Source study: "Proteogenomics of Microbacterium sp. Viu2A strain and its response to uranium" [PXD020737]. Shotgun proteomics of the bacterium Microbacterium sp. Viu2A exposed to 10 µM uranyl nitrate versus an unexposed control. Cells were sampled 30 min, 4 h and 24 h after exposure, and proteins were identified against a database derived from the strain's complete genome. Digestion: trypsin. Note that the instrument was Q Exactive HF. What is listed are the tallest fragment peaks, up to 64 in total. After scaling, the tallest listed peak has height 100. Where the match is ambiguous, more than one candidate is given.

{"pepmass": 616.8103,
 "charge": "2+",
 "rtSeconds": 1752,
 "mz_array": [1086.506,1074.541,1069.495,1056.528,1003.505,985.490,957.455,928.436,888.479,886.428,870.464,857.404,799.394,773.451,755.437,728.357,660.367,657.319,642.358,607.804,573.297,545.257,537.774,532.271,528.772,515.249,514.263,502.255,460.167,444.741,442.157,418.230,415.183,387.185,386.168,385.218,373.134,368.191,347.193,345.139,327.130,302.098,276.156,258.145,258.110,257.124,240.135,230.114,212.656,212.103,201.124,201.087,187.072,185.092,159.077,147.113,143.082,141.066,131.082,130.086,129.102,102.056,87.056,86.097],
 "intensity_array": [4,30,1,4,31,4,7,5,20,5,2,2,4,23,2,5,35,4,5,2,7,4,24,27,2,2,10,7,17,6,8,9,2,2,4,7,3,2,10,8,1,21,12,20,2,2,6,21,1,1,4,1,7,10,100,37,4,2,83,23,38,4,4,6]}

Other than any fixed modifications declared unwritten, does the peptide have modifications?
No.

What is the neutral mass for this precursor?
1231.606 Da, calculated as (m/z − 1.00728) × 2.

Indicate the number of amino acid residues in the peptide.
Residue count: 12.

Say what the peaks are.
y1 +K at 147.113; y2 +E at 276.156; y3 +A at 347.193; y4 +A at 418.230; y5 +N at 532.271; y6 +K at 660.367; y7 +I at 773.451; y8 +D at 888.479; y8^2+ at 444.741; y9 +D at 1003.505; y9^2+ at 502.255; y10 +A at 1074.541; y10^2+ at 537.774; y11^2+ +A at 573.297; b2 +SA at 159.077; b3 +A at 230.114; b4 +D at 345.139; b5 +D at 460.167; b9 at 886.428; b10 +A at 957.455; b11 +E at 1086.506; y1-18 at 129.102; y1-17 at 130.086; y2-18 at 258.145; y5-18 at 514.263; y5-17 at 515.249; y6-18 at 642.358; y7-18 at 755.437; y8-18 at 870.464; y9-18 at 985.490; y10-18 at 1056.528; y10-18^2+ at 528.772; b2-18 at 141.066; b3-18 at 212.103; b4-18 at 327.130; b5-18 at 442.157; a2 at 131.082; p-18^2+ at 607.804; AA internal at 143.082; AD internal at 187.072; AE internal at 201.087; NAA internal at 257.124; AAD internal at 258.110; ADD internal at 302.098; AADD internal at 373.134; KNAA internal at 385.218; NAAE internal at 386.168; ADDI internal at 415.183; imm L/I at 86.097; imm N at 87.056; imm E at 102.056

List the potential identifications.
SAADDIKNAAEK
Match probability: 99%
Also possible: n/a

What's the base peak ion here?
m/z 159.077 corresponds to b2, i.e. the first 2 residues (SA), charge 1+.

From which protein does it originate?
CsbD family protein (NMQ05_15320, A0ACD4B4J5, Microbacterium maritypicum), residues 2 to 13.

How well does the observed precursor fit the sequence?
The calculated m/z equals 616.8095; accordingly, the error equals +1.3 ppm.